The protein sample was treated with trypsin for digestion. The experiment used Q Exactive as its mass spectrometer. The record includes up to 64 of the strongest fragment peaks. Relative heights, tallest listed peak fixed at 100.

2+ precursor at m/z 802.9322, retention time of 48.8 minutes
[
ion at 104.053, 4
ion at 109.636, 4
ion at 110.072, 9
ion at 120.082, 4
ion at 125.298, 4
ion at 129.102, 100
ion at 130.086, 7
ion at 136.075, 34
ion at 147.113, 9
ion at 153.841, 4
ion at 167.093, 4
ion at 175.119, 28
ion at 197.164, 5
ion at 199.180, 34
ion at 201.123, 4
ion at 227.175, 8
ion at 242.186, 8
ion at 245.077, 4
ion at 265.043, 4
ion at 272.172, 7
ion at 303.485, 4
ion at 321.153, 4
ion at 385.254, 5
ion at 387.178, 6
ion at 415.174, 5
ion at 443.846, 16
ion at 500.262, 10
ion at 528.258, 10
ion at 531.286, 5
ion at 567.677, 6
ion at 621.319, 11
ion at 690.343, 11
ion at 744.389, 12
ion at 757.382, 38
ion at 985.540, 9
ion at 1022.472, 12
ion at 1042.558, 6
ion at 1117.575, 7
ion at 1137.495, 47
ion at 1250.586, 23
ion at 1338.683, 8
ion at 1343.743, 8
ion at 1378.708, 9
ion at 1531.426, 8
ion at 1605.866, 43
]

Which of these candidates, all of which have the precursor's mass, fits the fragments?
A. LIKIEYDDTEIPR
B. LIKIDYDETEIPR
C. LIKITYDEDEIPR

The answer is B.

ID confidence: high, 99%
Identified fragments:
mz,ion
136.075,imm Y
175.119,y1
199.180,a2
227.175,b2
272.172,y2
385.254,y3
744.389,y6
1022.472,y8
1137.495,y9
1250.586,y10
1378.708,y11